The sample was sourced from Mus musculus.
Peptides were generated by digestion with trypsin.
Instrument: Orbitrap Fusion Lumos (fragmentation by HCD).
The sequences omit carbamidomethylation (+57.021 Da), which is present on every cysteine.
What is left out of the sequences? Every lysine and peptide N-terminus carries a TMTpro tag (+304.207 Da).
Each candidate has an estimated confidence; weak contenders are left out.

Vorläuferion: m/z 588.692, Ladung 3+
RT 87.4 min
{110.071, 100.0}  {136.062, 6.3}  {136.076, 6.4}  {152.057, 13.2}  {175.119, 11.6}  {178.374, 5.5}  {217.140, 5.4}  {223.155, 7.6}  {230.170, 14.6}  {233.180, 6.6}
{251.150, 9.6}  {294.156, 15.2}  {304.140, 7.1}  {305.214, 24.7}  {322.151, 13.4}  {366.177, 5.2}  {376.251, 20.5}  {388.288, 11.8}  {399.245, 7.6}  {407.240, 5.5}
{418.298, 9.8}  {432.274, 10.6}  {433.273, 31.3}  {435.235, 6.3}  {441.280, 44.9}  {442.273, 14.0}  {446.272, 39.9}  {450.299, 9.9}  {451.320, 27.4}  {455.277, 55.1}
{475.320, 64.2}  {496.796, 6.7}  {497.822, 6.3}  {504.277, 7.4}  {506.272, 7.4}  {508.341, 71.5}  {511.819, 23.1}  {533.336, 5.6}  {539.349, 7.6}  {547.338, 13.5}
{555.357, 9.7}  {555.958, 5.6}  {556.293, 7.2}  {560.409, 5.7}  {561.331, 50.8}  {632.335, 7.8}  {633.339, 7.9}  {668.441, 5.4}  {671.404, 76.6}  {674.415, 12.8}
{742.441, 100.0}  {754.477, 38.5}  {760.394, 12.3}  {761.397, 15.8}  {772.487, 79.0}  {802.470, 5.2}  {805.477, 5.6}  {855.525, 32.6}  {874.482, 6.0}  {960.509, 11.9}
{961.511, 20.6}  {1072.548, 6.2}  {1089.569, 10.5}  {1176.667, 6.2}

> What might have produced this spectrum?
- AVIPSHLAYGK	almost certain, 99%

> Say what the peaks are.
[(110.071, "immonium H"), (136.076, "immonium Y"), (223.155, "int(HL-28)"), (251.150, "int(HL)"), (304.140, "int(PSH-18)"), (305.214, "tag ion"), (322.151, "int(PSH)"), (376.251, "b(1)"), (435.235, "int(IPSH)"), (446.272, "b(6)-18^2"), (451.320, "y(1)"), (455.277, "b(6)^2"), (475.320, "b(2)"), (496.796, "y(6)^2"), (506.272, "int(PSHLA)"), (508.341, "y(2)"), (511.819, "b(7)^2"), (547.338, "b(8)^2"), (560.409, "a(3)"), (671.404, "y(3)"), (742.441, "y(4)"), (754.477, "b(5)-18"), (772.487, "b(5)"), (855.525, "y(5)"), (1176.667, "y(8)")]
Probable second peptide in the scan: QQIQSIQQSIER, 3+, precursor 588.00. Ions: y(1) 175.119, y(4) 504.277, b(2) 561.331, y(5) 632.335, b(3) 674.415, y(6) 760.394, b(4) 802.470, y(8) 960.509